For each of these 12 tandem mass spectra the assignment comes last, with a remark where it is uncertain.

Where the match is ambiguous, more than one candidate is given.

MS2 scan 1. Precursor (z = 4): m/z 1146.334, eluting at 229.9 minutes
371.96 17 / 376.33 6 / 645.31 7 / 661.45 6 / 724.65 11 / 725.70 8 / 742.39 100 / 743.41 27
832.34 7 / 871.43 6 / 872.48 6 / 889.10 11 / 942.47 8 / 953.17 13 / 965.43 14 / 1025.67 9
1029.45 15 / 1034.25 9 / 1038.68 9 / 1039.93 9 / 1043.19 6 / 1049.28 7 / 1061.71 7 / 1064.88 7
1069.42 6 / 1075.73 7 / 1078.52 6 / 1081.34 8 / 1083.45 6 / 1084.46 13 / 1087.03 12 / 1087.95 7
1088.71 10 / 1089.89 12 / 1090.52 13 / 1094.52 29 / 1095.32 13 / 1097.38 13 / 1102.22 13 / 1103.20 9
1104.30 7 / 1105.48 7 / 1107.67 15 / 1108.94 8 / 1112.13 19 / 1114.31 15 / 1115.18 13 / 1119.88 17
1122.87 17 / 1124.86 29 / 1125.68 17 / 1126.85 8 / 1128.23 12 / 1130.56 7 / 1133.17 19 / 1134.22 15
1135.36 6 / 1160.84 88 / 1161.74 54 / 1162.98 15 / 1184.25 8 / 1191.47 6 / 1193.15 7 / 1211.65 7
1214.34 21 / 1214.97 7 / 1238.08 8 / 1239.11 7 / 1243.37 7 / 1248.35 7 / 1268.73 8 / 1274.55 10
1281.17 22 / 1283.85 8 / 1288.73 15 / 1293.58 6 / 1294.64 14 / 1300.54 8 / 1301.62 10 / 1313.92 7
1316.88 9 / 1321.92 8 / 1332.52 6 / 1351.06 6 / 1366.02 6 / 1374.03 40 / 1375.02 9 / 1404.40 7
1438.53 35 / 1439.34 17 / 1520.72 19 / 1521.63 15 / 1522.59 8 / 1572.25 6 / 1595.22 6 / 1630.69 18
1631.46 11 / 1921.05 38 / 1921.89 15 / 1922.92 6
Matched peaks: y1+ at 376.33, y4+ at 645.31, y5+ at 742.39, y5++ at 371.96, y6+ at 871.43, y7+ at 942.47, b12++ at 832.34, b13++ at 889.10, b16++ at 1025.67, b17++ at 1090.52, b19++ at 1160.84, b21++ at 1274.55, b23++ at 1374.03, b24++ at 1438.53, b27++ at 1595.22, b28++ at 1630.69, b34++ at 1921.05, y24-H2O++ at 1301.62, y5+ isotope at 743.41
Proposed sequence: [TMT6plex]-DLESLRDYVQSQLQ[Deamidated]GSEAAPETVEPSEAPVLAAEPPGDK[TMT6plex]
Reliability: toss-up
Could also be: [TMT6plex]-DLESLRDYVQSQLQGSEAAPETVEPSEAPVLAAEPPGDK[TMT6plex] via the M+1 peak, long shot; [TMT6plex]-DLESLRDYVQSQ[Deamidated]LQGSEAAPETVEPSEAPVLAAEPPGDK[TMT6plex], long shot; [TMT6plex]-DLESLRDYVQ[Deamidated]SQLQGSEAAPETVEPSEAPVLAAEPPGDK[TMT6plex], long shot

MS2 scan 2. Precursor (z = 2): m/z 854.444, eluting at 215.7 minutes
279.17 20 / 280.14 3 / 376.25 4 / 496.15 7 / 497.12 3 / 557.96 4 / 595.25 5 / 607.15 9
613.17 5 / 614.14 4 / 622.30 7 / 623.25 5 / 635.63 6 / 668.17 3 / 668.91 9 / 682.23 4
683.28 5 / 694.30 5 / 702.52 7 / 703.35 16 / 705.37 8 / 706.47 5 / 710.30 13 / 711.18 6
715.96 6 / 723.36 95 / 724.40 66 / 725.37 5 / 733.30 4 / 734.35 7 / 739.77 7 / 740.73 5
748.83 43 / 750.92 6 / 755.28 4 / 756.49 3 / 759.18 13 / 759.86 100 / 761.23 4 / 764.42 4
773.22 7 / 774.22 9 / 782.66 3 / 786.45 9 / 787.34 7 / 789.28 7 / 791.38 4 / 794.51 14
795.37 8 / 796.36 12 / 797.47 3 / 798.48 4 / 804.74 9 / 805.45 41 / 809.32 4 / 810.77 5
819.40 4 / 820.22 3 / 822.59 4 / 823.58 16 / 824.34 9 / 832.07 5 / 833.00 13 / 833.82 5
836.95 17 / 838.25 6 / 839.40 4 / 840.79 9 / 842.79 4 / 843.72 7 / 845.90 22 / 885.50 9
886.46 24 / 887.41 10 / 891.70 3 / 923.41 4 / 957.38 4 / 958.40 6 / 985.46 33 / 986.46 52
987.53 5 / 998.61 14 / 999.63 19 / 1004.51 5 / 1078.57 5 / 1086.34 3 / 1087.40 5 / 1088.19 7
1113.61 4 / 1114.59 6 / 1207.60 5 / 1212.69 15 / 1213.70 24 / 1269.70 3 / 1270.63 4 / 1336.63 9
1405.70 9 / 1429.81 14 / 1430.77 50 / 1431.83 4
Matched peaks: y2+ at 279.17, y4+ at 496.15, y5+ at 595.25, y6+ at 710.30, y7+ at 823.58, b5+ at 786.45, b6+ at 885.50, b7+ at 998.61, b8+ at 1113.61, b9+ at 1212.69, b10+ at 1269.70, b11+ at 1429.81, y6+ isotope at 711.18
Proposed sequence: [TMT6plex]-LSQEVVLDVGC[Carbamidomethyl]PY
Reliability: likely
Could also be: none

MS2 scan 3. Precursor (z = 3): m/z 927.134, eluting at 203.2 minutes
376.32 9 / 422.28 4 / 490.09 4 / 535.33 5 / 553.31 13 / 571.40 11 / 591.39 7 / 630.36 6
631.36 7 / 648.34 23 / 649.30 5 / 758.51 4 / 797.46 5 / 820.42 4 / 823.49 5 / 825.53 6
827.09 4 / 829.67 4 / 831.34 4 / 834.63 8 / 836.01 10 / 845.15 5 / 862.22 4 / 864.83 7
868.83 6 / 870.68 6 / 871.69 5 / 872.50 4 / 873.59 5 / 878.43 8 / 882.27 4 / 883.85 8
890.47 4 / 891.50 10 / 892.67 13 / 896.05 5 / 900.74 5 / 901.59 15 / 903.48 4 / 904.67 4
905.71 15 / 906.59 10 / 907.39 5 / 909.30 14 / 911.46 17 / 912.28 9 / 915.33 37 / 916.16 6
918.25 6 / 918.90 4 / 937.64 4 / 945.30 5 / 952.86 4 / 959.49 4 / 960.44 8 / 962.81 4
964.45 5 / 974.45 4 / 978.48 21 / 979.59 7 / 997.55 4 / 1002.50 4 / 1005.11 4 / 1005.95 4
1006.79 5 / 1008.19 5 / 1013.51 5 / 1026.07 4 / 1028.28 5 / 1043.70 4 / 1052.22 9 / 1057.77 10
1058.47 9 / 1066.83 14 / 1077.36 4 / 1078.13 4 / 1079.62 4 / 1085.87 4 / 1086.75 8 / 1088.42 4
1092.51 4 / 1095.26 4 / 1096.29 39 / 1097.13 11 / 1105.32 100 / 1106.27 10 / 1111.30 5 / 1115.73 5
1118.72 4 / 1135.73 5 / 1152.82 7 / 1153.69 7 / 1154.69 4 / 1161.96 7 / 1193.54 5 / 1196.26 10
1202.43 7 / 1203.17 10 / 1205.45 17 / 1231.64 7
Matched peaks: y10+ at 978.48, y10-H2O+ at 960.44, b21-H2O++ at 891.50, y10+ isotope at 979.59
Proposed sequence: [TMT6plex]-M[Oxidation]ATTAGGGPGAAAGAVGAGGAAAASGLAVYR via the M+2 peak
Reliability: long shot
Could also be: [TMT6plex]-FSGSC[Carbamidomethyl]GSC[Carbamidomethyl]WAFSAVGALEGQLK[TMT6plex] via the M+2 peak, long shot
Another sequence also explains some of the peaks.

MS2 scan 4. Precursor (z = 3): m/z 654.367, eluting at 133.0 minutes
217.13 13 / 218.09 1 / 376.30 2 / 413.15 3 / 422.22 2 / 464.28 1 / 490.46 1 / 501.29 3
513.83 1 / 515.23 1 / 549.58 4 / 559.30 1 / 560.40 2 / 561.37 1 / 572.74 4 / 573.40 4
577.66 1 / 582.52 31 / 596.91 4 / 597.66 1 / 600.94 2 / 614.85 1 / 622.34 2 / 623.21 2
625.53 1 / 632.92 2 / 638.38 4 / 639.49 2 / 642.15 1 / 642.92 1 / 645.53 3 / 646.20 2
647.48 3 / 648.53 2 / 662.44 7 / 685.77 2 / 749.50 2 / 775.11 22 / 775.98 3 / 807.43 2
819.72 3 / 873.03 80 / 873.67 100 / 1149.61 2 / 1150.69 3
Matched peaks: y2+ at 217.13, y4+ at 413.15, y6+ at 638.38, b8++ at 596.91, b9++ at 662.44, b11++ at 775.11, b13++ at 873.03, y11-H2O++ at 573.40, y11++ or b13+++ at 582.52, y6+ isotope at 639.49
Proposed sequence: [TMT6plex]-GGK[TMT6plex]PEPPAMPQPVPT
Reliability: very likely
Could also be: none
Explained intensity: 51% | Order not shown by the fragments: G1-A8, P10-Q11, P12-V13, P14-T15

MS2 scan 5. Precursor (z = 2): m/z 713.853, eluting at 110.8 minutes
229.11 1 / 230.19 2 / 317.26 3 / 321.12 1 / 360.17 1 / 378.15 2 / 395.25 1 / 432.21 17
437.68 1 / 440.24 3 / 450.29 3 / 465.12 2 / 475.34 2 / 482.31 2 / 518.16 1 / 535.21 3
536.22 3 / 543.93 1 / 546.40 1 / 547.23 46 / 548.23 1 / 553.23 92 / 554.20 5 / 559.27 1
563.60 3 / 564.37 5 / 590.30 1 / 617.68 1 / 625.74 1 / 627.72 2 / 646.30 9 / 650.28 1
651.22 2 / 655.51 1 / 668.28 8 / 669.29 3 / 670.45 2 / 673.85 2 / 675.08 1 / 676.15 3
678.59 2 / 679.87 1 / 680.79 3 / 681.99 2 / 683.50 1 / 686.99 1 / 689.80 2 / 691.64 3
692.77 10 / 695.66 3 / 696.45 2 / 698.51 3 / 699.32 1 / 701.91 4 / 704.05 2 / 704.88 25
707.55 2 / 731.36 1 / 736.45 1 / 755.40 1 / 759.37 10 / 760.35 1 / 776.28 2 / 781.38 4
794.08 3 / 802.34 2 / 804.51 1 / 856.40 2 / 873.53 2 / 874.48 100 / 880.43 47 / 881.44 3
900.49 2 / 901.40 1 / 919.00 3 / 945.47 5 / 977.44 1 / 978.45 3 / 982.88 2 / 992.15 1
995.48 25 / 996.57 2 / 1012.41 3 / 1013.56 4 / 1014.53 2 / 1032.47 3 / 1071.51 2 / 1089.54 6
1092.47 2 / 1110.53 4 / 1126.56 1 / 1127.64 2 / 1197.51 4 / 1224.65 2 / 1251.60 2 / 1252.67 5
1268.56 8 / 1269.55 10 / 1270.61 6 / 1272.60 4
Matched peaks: y5+ at 553.23, y6+ at 668.28, y7+ at 781.38, y8+ at 880.43, y9+ at 995.48, y10+ at 1110.53, b1+ at 317.26, b2+ at 432.21, b3+ at 547.23, b4+ at 646.30, b5+ at 759.37, b6+ at 874.48, b7+ at 945.47, b8+ at 1032.47, b9+ at 1089.54, b10+ at 1252.67, y4-NH3+ at 465.12, y5-H2O+ at 535.21, y9-NH3+ at 978.45, b9-H2O+ at 1071.51, prec-H2O++ at 704.88, b3+ isotope at 548.23, y5+ isotope at 554.20, y6+ isotope at 669.29, b5+ isotope at 760.35, y8+ isotope at 881.44, y9+ isotope at 996.57
Proposed sequence: [TMT6plex]-SDDVIN[Deamidated]ASGYR
Reliability: near certain
Could also be: none
Explained intensity: 72% | Order not shown by the fragments: none

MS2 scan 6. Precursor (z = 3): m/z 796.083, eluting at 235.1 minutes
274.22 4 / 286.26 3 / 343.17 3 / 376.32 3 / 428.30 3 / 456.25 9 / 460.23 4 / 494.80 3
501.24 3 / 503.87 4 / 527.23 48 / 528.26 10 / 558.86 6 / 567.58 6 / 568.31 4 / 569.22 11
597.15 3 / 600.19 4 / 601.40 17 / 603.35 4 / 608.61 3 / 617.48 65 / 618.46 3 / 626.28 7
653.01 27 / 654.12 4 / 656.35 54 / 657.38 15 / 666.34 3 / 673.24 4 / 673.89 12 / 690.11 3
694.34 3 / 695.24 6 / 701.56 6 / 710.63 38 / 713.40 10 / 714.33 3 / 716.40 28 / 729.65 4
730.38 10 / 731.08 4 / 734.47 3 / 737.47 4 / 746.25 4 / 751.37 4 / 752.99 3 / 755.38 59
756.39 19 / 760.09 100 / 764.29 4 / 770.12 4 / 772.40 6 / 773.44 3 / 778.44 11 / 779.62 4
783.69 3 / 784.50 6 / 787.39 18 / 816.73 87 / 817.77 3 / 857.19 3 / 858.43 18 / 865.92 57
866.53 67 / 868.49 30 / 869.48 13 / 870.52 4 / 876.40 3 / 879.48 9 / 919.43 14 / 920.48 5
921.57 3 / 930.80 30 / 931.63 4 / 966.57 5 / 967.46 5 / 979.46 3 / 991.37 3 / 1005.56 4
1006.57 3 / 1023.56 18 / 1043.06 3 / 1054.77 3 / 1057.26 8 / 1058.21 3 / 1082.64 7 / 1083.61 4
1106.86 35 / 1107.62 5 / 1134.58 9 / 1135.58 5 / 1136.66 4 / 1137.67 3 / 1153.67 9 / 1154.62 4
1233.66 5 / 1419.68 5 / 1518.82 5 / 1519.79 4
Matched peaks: no ion series assigned
Proposed sequence: no reliable match

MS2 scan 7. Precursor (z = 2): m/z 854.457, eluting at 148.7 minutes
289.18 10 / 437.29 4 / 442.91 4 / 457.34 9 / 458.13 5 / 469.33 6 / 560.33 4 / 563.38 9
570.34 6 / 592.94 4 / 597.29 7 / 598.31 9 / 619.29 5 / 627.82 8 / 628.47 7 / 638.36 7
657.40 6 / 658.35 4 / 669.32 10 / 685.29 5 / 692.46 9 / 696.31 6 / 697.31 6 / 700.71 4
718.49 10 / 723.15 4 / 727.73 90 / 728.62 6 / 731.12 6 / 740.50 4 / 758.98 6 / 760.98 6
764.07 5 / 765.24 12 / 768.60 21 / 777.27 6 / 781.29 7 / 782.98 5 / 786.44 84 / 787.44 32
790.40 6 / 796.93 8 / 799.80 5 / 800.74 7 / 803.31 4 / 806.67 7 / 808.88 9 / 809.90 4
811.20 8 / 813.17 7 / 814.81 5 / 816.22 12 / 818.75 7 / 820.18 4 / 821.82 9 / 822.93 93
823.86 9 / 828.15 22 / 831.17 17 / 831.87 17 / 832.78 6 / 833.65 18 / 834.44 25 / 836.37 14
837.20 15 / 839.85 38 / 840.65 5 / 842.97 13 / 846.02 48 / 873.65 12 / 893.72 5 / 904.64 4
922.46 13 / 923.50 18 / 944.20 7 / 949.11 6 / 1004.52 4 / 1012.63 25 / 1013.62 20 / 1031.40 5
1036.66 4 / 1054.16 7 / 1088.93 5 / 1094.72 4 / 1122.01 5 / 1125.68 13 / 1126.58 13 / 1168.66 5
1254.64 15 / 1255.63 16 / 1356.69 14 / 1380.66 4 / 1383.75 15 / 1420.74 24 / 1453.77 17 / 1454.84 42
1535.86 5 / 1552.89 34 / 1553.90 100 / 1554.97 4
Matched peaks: y6+ at 696.31, y8+ at 922.46, b2+ at 457.34, b3+ at 570.34, b4+ at 657.40, b5+ at 786.44, b7+ at 1012.63, b8+ at 1125.68, b9+ at 1254.64, b11+ at 1453.77, b12+ at 1552.89, y4-NH3+ at 437.29, b12-NH3+ at 1535.86, b5+ isotope at 787.44, b7+ isotope at 1013.62
Proposed sequence: [TMT6plex]-VQLSEPELEQAVH
Reliability: near certain
Could also be: none
Explained intensity: 21% | Order not shown by the fragments: V1-Q2, P6-E7, Q10-A11

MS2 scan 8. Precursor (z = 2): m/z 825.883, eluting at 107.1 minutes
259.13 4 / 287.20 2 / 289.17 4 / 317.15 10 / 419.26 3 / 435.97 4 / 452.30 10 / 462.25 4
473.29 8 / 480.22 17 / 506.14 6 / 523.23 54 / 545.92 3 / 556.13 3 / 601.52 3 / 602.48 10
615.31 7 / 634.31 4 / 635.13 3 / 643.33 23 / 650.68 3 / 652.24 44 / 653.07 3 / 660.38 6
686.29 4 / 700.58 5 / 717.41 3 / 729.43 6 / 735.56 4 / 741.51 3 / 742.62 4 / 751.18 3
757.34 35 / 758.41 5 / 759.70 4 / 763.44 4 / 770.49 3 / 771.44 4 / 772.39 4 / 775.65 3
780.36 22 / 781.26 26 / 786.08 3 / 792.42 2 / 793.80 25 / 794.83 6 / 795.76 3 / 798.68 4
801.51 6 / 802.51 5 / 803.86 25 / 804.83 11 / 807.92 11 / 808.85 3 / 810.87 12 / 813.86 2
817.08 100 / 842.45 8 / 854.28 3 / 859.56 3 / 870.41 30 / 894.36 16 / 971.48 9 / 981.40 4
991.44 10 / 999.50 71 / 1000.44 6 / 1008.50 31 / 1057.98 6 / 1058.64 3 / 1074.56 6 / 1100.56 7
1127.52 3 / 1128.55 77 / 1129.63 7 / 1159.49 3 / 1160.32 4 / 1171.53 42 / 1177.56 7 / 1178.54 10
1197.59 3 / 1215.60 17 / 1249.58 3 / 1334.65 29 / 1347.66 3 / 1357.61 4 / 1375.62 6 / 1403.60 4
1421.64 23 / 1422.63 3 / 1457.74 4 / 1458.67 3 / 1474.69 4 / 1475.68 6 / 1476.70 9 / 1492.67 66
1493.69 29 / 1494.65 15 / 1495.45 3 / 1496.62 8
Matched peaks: y4+ at 523.23, y5+ at 652.24, y6+ at 781.26, y7+ at 894.36, y8+ at 1008.50, y9+ at 1171.53, y10+ at 1334.65, b1+ at 317.15, b2+ at 480.22, b3+ at 643.33, b4+ at 757.34, b5+ at 870.41, b6+ at 999.50, b7+ at 1128.55, b8+ at 1215.60, b9+ at 1375.62, b10+ at 1476.70, y2-NH3+ at 259.13, y3-NH3+ at 419.26, y5-H2O+ at 634.31, y8-NH3+ at 991.44, b2-H2O+ at 462.25, b6-H2O+ at 981.40, b8-H2O+ at 1197.59, b9-H2O+ at 1357.61, a1+ at 289.17, a2+ at 452.30, a3+ at 615.31, a4+ at 729.43, a5+ at 842.45, a6+ at 971.48, a7+ at 1100.56, a9+ at 1347.66, prec-H2O++ at 817.08, y5+ isotope at 653.07, b4+ isotope at 758.41, b6+ isotope at 1000.44, b7+ isotope at 1129.63
Proposed sequence: [TMT6plex]-SYYNLEESC[Carbamidomethyl]TR
Reliability: near certain
Could also be: none
Explained intensity: 62% | Order not shown by the fragments: none

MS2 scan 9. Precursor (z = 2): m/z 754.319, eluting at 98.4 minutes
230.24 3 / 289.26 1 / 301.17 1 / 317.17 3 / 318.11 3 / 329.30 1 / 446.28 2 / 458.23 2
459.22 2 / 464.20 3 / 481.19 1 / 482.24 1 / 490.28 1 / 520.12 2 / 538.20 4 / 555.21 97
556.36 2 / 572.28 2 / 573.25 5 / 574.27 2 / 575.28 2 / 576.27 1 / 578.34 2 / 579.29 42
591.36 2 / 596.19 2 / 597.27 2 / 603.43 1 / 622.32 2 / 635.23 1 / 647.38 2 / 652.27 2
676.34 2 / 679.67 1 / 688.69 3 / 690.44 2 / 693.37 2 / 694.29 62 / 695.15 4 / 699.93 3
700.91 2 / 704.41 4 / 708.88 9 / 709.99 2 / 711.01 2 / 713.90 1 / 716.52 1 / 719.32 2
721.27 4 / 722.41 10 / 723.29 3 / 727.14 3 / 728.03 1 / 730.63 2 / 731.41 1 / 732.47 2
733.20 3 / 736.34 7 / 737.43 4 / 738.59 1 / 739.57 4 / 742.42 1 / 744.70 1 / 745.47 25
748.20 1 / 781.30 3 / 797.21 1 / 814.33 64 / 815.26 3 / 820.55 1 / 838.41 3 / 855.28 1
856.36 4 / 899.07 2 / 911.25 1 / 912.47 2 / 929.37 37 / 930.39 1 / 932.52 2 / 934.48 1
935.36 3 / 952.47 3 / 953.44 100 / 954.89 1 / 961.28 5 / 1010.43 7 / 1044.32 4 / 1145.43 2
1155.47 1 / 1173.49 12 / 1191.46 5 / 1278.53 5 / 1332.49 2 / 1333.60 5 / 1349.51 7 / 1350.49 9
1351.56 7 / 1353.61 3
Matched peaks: y4+ at 555.21, y7+ at 814.33, y8+ at 929.37, y9+ at 1044.32, y10+ at 1191.46, b2+ at 464.20, b3+ at 579.29, b4+ at 694.29, b5+ at 781.30, b6+ at 838.41, b7+ at 953.44, b8+ at 1010.43, b9+ at 1173.49, b10+ at 1333.60, y2-NH3+ at 318.11, y4-NH3+ at 538.20, b7-H2O+ at 935.36, prec-H2O++ at 745.47, y4+ isotope at 556.36, b4+ isotope at 695.15, y7+ isotope at 815.26, y8+ isotope at 930.39
Proposed sequence: [TMT6plex]-SFDDSGN[Deamidated]GYC[Carbamidomethyl]R
Reliability: near certain
Could also be: none
Explained intensity: 72% | Order not shown by the fragments: none

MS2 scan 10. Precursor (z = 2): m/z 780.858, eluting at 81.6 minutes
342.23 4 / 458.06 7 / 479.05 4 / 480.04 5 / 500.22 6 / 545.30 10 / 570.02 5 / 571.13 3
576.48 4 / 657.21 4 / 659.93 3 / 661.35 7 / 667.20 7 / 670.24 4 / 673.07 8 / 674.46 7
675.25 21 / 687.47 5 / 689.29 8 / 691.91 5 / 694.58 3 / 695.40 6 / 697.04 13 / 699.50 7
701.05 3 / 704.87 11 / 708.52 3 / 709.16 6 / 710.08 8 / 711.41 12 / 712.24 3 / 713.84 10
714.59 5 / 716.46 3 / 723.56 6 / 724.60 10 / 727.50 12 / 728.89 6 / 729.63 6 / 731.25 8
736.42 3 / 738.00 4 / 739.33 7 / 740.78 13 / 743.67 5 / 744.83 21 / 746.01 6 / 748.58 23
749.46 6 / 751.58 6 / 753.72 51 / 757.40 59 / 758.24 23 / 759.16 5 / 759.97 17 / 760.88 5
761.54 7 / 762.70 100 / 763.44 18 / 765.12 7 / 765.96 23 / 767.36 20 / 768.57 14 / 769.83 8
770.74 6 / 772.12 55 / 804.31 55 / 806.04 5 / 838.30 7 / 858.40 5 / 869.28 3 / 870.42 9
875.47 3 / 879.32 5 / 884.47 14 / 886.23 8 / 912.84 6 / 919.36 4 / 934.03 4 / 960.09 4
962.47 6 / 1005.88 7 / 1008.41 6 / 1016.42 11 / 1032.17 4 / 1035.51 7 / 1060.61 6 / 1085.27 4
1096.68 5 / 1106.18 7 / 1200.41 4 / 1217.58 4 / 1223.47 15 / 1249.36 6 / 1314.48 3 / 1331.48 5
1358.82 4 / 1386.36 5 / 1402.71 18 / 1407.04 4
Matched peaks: y5+ at 675.25, y6+ at 804.31, y7+ at 919.36, y8+ at 1016.42, y10+ at 1217.58, b3+ at 545.30, b5+ at 757.40, b9+ at 1223.47, y5-H2O+ at 657.21, y10-NH3+ at 1200.41, b5-H2O+ at 739.33, b6-NH3+ at 869.28, a6+ at 858.40, prec-H2O++ at 772.12, b5+ isotope at 758.24
Proposed sequence: [TMT6plex]-NNSPDESSYYR
Reliability: near certain
Could also be: none
Explained intensity: 27% | Order not shown by the fragments: N2-S3, S7-Y9, Y10-R11

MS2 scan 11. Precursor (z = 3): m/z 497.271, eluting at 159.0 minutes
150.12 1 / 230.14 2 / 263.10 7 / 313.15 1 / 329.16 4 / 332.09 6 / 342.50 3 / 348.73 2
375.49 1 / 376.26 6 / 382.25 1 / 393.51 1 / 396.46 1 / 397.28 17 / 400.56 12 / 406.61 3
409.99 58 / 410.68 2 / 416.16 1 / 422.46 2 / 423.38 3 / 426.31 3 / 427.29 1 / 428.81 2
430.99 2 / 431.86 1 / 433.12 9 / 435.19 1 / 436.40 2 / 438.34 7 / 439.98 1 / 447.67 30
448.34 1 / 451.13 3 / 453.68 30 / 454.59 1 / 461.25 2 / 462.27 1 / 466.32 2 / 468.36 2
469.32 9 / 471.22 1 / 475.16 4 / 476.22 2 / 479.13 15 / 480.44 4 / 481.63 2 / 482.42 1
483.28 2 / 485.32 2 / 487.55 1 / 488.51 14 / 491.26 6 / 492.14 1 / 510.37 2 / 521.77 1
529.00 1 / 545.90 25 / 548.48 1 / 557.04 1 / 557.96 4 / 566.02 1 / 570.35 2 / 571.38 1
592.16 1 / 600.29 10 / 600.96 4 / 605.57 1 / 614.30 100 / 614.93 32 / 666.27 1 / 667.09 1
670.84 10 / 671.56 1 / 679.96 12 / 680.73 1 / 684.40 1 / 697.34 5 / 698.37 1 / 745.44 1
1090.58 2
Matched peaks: y2+ at 263.10, y6+ at 697.34, y7++ at 406.61, b4++ at 397.28, b5++ at 453.68, b7+ at 1090.58, b7++ at 545.90, b8++ at 614.30, b8+++ at 409.99, b9++ at 670.84, b9+++ at 447.67, prec-H2O+++ at 491.26, y6+ isotope at 698.37
Proposed sequence: [TMT6plex]-YREDLLAHLM
Reliability: near certain
Could also be: none
Explained intensity: 56% | Order not shown by the fragments: Y1-E3, L6-A7

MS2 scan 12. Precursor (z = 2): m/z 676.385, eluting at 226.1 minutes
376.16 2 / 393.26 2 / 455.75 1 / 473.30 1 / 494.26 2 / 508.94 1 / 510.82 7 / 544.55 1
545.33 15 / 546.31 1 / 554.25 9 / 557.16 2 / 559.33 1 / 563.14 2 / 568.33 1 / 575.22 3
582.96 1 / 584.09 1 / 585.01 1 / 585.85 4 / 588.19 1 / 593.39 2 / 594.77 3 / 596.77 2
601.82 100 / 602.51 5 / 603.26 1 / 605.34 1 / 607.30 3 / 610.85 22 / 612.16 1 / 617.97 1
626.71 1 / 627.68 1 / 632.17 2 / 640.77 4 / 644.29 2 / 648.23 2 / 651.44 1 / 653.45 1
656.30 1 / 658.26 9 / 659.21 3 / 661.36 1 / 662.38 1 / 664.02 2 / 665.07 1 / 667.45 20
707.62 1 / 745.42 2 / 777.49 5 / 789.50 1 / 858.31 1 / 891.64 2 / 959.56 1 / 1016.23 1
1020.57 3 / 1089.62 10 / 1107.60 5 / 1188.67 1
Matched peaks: y5+ at 575.22, y7+ at 745.42, b3+ at 607.30, b5+ at 777.49, b6+ at 891.64, b7+ at 1020.57, b8+ at 1107.60, b8-H2O+ at 1089.62, prec-H2O++ at 667.45
Proposed sequence: [TMT6plex]-YTIGLNESLL
Reliability: near certain
Could also be: none
Explained intensity: 19% | Order not shown by the fragments: Y1-I3, G4-L5

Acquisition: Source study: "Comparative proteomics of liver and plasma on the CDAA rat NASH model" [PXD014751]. Species of origin: Rattus norvegicus. Conditions of this sample: strain: Han Wistar (RjHan:WI); time: 12 weeks on diet; diet: CDAA and CSAA animals mixed in one TMT plex. Cleavage enzyme: trypsin. Peptides were fragmented with CID and the spectra were recorded on Orbitrap Fusion Lumos. Fragment masses are of low resolution, good to about 0.5 m/z.